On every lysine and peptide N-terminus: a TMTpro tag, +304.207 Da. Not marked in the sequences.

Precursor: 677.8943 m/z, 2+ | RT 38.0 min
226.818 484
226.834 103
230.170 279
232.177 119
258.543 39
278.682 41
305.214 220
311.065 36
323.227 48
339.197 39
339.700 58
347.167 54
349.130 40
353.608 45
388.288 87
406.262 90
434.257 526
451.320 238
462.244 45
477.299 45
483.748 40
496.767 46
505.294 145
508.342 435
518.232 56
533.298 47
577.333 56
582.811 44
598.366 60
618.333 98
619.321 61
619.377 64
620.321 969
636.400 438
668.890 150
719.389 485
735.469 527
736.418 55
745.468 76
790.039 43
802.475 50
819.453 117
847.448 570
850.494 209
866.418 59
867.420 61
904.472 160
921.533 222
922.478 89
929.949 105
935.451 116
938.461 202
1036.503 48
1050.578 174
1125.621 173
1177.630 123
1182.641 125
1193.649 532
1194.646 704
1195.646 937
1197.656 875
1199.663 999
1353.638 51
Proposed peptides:
  EAN[+0.9840]VQGK - 99%
Mods: deamidation on N3 | Precursor mass error: -0.6 ppm | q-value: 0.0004 | Neutral mass: 1353.774 Da | Stretches of unproven order: none
Peak identities:
- 305.214: tag ion
- 406.262: a1
- 434.257: b1
- 451.320: y1
- 477.299: a2
- 505.294: b2
- 508.342: y2
- 619.377: y3-NH3
- 620.321: b3
- 636.400: y3
- 668.890: parent-H2O++
- 719.389: b4
- 735.469: y4
- 819.453: a5
- 847.448: b5
- 850.494: y5
- 904.472: b6
- 921.533: y6

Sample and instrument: The protease used was trypsin. Instrument used: Orbitrap Fusion Lumos.